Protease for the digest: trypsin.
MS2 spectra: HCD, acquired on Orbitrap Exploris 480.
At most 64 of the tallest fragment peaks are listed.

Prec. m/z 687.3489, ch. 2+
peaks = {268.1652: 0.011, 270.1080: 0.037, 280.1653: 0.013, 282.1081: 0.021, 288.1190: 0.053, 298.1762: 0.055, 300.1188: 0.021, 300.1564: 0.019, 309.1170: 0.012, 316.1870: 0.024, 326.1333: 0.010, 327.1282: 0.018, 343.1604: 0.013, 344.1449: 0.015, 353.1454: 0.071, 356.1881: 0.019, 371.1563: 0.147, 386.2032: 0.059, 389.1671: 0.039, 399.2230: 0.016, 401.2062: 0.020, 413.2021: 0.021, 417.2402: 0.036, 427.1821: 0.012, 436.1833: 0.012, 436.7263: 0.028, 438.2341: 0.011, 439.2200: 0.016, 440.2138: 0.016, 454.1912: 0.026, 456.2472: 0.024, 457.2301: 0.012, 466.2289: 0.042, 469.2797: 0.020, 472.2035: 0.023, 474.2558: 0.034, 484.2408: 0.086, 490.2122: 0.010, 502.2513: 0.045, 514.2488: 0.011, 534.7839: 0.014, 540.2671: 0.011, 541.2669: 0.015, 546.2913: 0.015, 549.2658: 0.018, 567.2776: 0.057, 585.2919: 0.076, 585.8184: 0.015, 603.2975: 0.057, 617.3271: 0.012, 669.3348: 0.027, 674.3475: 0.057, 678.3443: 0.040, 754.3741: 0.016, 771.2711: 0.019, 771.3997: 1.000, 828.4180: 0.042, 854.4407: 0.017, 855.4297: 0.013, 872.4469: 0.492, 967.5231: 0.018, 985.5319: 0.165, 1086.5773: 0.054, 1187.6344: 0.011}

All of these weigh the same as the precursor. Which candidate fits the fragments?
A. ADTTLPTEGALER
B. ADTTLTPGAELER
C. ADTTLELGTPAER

B, which is ADTTLTPGAELER. b and y ions matched: 10 for A, 15 for B and 8 for C.

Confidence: secure, 99%
Peak labels:
m/z 546.2913: y4+
m/z 617.3271: y5+ +A
m/z 674.3475: y6+ +G
m/z 771.3997: y7+ +P
m/z 386.2032: y7++
m/z 872.4469: y8+ +T
m/z 436.7263: y8++
m/z 985.5319: y9+ +L
m/z 1086.5773: y10+ +T
m/z 1187.6344: y11+ +T
m/z 288.1190: b3+ +ADT
m/z 389.1671: b4+ +T
m/z 502.2513: b5+ +L
m/z 603.2975: b6+ +T
m/z 828.4180: b9+ +PGA
m/z 754.3741: y7-NH3+
m/z 854.4407: y8-H2O+
m/z 855.4297: y8-NH3+
m/z 967.5231: y9-H2O+
m/z 534.7839: y10-H2O++
m/z 270.1080: b3-H2O+
m/z 371.1563: b4-H2O+
m/z 484.2408: b5-H2O+
m/z 585.2919: b6-H2O+
m/z 474.2558: a5+
m/z 678.3443: prec-H2O++
m/z 298.1762: internal-TTL-H2O
m/z 316.1870: internal-TTL